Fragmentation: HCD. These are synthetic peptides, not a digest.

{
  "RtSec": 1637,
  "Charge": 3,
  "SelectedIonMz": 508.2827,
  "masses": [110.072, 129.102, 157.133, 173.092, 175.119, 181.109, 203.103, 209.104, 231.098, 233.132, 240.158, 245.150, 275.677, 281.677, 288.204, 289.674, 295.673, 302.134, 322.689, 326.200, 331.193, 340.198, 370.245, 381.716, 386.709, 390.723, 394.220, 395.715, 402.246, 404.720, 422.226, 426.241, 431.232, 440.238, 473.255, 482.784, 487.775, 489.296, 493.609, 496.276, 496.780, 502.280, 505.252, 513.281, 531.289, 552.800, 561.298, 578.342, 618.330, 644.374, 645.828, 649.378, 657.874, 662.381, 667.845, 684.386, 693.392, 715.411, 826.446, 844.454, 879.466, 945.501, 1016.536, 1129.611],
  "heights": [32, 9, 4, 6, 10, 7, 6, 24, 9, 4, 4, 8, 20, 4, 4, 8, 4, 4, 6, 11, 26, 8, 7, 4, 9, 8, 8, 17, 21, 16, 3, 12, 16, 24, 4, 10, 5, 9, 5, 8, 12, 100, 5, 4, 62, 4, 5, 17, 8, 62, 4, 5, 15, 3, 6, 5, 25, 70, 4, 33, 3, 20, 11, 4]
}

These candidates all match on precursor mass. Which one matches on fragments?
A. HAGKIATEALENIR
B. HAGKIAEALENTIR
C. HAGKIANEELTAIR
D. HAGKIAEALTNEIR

A (HAGKIATEALENIR). Totals of matched b and y ions: 23 for A, 13 for B, 13 for C and 15 for D.

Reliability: firm, 99%
Fragment annotation:
- 502.280: precursor-H2O+++
- 715.411: y6
- 531.289: y4
- 644.374: y5
- 844.454: y7
- 110.072: immonium H
- 331.193: b7-H2O++
- 693.392: y13++
- 440.238: b9++
- 209.104: b2
- 402.246: y3
- 945.501: y8
- 395.715: b8-H2O++
- 578.342: b6
- 431.232: b9-H2O++
- 404.720: b8++
- 657.874: y12++
- 496.780: b10++
- 1016.536: y9
- 175.119: y1
- 489.296: b5-H2O
- 231.098: TE internal
- 289.674: b6++
- 394.220: b4
- 340.198: b7++
- 245.150: b5-H2O++
- 181.109: a2
- 370.245: AGKI internal
- 322.689: y5++
- 203.103: TE-CO internal
- 173.092: AT internal
- 684.386: y13-H2O++
- 561.298: b11++
- 487.775: b10-H2O++
- 826.446: y7-H2O
- 302.134: ATE internal
- 473.255: y8++
- 513.281: y4-H2O
- 288.204: y2
- 879.466: b9